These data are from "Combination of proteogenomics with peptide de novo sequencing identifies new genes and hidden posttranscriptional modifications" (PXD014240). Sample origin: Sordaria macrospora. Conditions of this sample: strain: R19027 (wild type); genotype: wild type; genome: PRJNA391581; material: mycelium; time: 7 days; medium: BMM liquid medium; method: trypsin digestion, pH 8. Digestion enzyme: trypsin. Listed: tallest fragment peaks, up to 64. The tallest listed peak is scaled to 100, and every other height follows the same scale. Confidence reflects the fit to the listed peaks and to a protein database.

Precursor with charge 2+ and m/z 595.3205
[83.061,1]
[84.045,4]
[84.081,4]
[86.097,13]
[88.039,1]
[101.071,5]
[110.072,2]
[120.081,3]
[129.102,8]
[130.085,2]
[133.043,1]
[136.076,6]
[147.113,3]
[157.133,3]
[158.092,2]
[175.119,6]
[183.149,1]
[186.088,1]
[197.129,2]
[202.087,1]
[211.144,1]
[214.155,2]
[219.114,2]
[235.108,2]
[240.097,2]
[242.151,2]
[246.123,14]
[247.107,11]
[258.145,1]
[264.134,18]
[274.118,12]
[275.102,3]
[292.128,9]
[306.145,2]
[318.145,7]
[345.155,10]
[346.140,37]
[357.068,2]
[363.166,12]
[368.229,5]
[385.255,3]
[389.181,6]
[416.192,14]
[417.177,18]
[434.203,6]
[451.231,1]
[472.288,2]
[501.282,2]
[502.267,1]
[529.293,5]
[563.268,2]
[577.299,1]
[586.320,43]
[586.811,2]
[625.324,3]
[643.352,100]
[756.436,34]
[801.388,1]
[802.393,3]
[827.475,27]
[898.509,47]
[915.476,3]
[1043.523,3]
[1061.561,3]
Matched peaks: {"y1+": 175.119, "y3+": 385.255, "y4+": 472.288, "y7+": 643.352, "y8+": 756.436, "y9+": 827.475, "y10+": 898.509, "b2+": 292.128, "b3+": 363.166, "b4+": 434.203, "y1-NH3+": 158.092, "y3-NH3+": 368.229, "b2-H2O+": 274.118, "b2-NH3+": 275.102, "b3-H2O+": 345.155, "b3-NH3+": 346.140, "b4-H2O+": 416.192, "b4-NH3+": 417.177, "a1+": 101.071, "a2+": 264.134, "parent-NH3++": 586.811, "int. PI-CO": 183.149, "int. PI": 211.144, "int. YA": 235.108, "int. AIG": 242.151, "int. YAA": 306.145, "Q-NH3 immonium": 84.045, "L/I immonium": 86.097, "Y immonium": 136.076}
Putative IDs:
- QYAAIGGGSPIR: firm
Modified residues: none
Chemical formula: C52H84N16O16
Mass error: +1.1 ppm
Intensity explained: 73%
Backbone bonds with an ion: 7 of 11